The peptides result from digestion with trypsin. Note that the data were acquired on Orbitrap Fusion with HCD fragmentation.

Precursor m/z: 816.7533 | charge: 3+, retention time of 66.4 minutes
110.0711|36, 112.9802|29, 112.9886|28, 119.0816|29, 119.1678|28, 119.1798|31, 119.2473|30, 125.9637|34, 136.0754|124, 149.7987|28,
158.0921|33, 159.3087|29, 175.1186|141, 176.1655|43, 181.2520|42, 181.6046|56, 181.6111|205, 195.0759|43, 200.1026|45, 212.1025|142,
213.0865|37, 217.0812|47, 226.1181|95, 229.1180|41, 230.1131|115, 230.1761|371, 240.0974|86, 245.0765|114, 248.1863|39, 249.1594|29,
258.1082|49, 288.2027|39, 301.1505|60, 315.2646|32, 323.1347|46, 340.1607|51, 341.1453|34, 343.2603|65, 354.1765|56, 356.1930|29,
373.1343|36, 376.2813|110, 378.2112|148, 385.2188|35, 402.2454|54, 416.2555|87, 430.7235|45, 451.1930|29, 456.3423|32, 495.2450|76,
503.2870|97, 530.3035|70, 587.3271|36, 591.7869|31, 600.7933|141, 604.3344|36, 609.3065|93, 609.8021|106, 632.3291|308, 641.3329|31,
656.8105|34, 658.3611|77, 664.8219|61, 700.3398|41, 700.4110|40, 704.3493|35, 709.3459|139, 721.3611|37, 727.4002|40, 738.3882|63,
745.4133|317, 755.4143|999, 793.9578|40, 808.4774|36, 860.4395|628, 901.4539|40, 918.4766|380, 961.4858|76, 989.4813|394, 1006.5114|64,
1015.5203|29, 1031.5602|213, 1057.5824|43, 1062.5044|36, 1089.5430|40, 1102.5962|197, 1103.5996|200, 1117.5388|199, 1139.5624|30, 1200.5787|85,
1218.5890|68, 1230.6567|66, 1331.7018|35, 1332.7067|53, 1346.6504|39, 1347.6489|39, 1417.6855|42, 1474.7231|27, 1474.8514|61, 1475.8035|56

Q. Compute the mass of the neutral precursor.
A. That works out to 2447.238 Da: (m/z − 1.00728) × 3.

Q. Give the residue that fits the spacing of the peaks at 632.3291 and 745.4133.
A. The observed gap, 113.0842, agrees with the residue mass of leucine or isoleucine (L/I), 113.0841.

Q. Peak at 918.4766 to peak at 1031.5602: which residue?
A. Measured gap 113.0836 versus residue mass 113.0841: a match to leucine or isoleucine (L/I).

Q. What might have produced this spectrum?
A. [TMT6plex]-WSELDEQTQALYPQQNLR
Posterior probability: 99%

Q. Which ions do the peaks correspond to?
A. y1 = 175.12, y2 = 288.20, y3 = 402.25, y4 = 530.30, y5 = 658.36, y6 = 755.41, y6 2+ = 378.21, y7 = 918.48, y8 = 1031.56, y9 = 1102.60, y10 = 1230.66, y11 = 1331.70, b1 = 416.26, b2 = 503.29, b3 = 632.33, b4 = 745.41, b5 = 860.44, b6 = 989.48, b7 = 1117.54, b8 = 1218.59, b9 = 1346.65, b10 = 1417.69, y1-NH3 = 158.09, y3-NH3 = 385.22, y5-NH3 = 641.33, y6-NH3 = 738.39, y7-NH3 = 901.45, b4-H2O = 727.40, b8-H2O = 1200.58, a3 = 604.33, a6 = 961.49, a7 = 1089.54, internal QA = 200.10, internal QT-H2O = 212.10, internal SE = 217.08, internal PQ = 226.12, internal LD = 229.12, internal QT = 230.11, internal EQ-H2O = 240.10, internal DE = 245.08, internal EQ = 258.11, internal TQA = 301.15, internal PQQ = 354.18, internal QNL = 356.19, internal DEQ = 373.13, Y immonium = 136.08, y9 13C = 1103.60, y11 13C = 1332.71, b9 13C = 1347.65

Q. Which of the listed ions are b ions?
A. b1, b2, b3, b4, b5, b6, b7, b8, b9 and b10.

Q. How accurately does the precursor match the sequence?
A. Error in ppm: +3.9 (calculated m/z 816.7501).

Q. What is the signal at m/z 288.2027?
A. The ion observed at m/z 288.2027 is y2. It represents the last 2 residues (LR), charge 1+.